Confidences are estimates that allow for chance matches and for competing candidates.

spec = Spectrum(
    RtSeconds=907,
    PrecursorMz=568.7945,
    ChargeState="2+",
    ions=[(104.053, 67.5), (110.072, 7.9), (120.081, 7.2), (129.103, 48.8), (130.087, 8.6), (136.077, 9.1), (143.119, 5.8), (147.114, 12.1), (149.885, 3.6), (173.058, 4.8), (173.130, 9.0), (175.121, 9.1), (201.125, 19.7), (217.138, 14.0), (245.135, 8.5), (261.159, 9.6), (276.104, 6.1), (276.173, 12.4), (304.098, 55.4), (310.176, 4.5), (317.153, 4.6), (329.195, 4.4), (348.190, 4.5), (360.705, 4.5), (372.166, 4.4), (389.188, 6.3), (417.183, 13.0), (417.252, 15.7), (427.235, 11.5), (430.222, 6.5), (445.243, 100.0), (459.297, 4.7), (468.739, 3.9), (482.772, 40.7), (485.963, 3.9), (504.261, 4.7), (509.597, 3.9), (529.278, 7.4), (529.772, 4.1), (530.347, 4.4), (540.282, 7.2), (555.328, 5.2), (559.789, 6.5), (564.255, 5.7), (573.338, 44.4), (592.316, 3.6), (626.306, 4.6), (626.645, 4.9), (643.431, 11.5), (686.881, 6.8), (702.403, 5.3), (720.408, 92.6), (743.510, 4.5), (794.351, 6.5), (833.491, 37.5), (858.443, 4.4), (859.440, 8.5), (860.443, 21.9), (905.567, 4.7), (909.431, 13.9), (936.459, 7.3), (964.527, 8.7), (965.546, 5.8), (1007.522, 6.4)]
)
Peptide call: GDMLFKPSGGK 99%
Modifications: none
Monoisotopic mass: 1135.5696 Da
Explained intensity: 73%
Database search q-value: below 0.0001
Protein: Cell division protein FtsK (C3Y92_11550, A0A4P6HL10)
Position in protein: 678-688
Observed mass: 1135.574 Da
Assigned peaks: y1 +K (147.114); y3 +GG (261.159); y4 +S (348.190); y5 +P (445.243); y6 +K (573.338); y7 +F (720.408); y7²⁺ (360.705); y8 +L (833.491); y8²⁺ (417.252); y9 +M (964.527); y9²⁺ (482.772); y10²⁺ +D (540.282); b2 +GD (173.058); b3 +M (304.098); b4 +L (417.183); b5 +F (564.255); y1-H2O (129.103); y1-NH3 (130.087); y5-H2O (427.235); y6-H2O (555.328); y7-H2O (702.403); a3 (276.104); a4 (389.188); parent-H2O²⁺ (559.789); ML-CO internal (217.138); ML internal (245.135); FK internal (276.173); immonium M (104.053); immonium F (120.081)

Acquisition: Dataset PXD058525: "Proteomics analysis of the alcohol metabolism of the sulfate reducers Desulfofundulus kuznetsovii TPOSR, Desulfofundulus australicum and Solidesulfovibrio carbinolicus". Conditions of this sample: material: cells; genotype: wild type; treatment: electron donor: ethanol; dose: 20 mM; medium: sulfate basal medium with cobalt and vitamin B12; time: mid-exponential phase. The peptides result from digestion with trypsin. Peptides were fragmented with HCD and the spectra were recorded on Orbitrap Exploris 480.